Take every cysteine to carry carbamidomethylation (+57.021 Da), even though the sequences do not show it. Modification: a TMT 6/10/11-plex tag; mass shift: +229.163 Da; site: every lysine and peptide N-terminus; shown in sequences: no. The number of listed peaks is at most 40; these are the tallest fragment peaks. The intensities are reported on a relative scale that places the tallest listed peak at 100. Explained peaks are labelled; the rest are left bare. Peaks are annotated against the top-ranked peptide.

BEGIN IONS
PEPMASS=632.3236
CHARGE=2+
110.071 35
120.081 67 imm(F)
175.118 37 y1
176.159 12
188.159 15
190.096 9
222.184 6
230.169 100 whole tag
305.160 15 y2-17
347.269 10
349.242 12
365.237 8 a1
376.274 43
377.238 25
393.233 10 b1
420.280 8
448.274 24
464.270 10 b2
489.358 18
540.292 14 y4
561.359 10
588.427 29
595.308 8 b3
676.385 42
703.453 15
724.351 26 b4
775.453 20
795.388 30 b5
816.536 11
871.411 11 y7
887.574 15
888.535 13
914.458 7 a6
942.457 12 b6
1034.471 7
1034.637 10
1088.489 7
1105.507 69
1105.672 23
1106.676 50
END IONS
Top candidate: YAMEAFFR
Confidence: very high, 99%
Competing matches: none in contention
PTMs: only the fixed ones; Formula: C57[13C]4H87N12[15N]O14S; Monoisotopic mass: 1262.6321 Da; Explained intensity: 40%; Bond coverage: 7 of 7; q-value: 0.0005; From protein: Peptidase M28 domain-containing protein (NEMVEDRAFT_v1g236282, A7RFG1); Species: Nematostella vectensis

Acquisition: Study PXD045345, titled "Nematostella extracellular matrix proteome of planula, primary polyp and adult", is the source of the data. The sample was taken from Nematostella vectensis. Sample conditions: material: decellularized mesoglea (extracellular matrix). Protein digestion was performed with trypsin. Data were collected on Q Exactive.